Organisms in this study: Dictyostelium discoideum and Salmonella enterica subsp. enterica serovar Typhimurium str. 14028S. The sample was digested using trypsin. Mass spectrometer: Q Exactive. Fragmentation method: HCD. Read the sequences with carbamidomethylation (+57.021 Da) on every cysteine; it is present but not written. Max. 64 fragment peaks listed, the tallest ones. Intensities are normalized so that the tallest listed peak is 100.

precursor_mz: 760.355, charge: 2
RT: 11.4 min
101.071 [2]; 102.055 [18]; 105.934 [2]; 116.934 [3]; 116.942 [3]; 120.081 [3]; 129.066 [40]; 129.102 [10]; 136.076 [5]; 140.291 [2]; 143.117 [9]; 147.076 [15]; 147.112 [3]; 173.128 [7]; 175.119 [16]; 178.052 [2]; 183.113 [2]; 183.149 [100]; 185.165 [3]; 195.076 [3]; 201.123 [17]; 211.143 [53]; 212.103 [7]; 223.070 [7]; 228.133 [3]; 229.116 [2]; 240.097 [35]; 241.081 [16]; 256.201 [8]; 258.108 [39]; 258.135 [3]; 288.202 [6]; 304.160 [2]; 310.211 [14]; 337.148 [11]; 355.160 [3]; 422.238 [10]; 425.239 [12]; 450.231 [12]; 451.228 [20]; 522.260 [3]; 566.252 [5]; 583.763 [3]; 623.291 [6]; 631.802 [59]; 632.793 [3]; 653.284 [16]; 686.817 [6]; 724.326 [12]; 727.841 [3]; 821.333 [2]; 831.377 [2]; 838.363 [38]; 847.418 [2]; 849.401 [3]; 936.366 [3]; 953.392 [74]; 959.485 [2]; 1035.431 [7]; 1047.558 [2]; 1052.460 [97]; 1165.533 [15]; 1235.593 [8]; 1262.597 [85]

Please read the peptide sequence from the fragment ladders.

Taking the precursor at m/z 760.355 with its charge of 2+, we get a neutral mass of 1518.695 Da.

The y ladder begins at 19.018 (water plus a proton) and is read from the C-terminus:
y1 175.119: +156.101 = R
y2 304.160: +129.041 = E
y3 451.228: +147.068 = F
y4 566.252: +115.024 = D
y5 653.284: +87.032 = S
y6 724.326: +71.042 = A
y7 838.363: +114.037 = N
y8 953.392: +115.029 = D
y9 1052.460: +99.068 = V
y10 1165.533: +113.073 = L/I
y11 1262.597: +97.064 = P
Subtracting the last y ion from MH+: 257.11 = maybe A + W, or E + Q; order not shown

b ions in order from the N-terminus, measured from a proton (1.007):
b2 258.108: +257.101 = maybe A + W, or C(+57.02) + P, or E + Q; order not shown
b3 355.160: +97.052 = P

Partial sequence: <gap 257.101>PLVDNASDFER. Any L could be I.

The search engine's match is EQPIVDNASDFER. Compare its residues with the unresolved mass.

The gap of 257.101 is EQ, calculated 257.101.
Total: 1518.695 Da calculated, 1518.695 Da from the precursor.

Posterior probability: 99%
Assigned peaks:
y(1)	175.119
y(2)	304.160
y(3)	451.228
y(4)	566.252
y(5)	653.284
y(6)	724.326
y(7)	838.363
y(8)	953.392
y(9)	1052.460
y(10)	1165.533
y(11)	1262.597
y(11)++	631.802
b(2)	258.108
b(3)	355.160
y(7)-NH3	821.333
y(8)-NH3	936.366
y(9)-NH3	1035.431
y(11)-NH3++	623.291
y(12)-H2O++	686.817
b(2)-H2O	240.097
b(2)-NH3	241.081
b(3)-H2O	337.148
b(4)-H2O	450.231
b(8)-H2O	849.401
a(1)	102.055
int(PI-CO)	183.149
int(PI)	211.143
int(PIV)	310.211
int(PIVD)	425.239
Imm-Q	101.071
Imm-F	120.081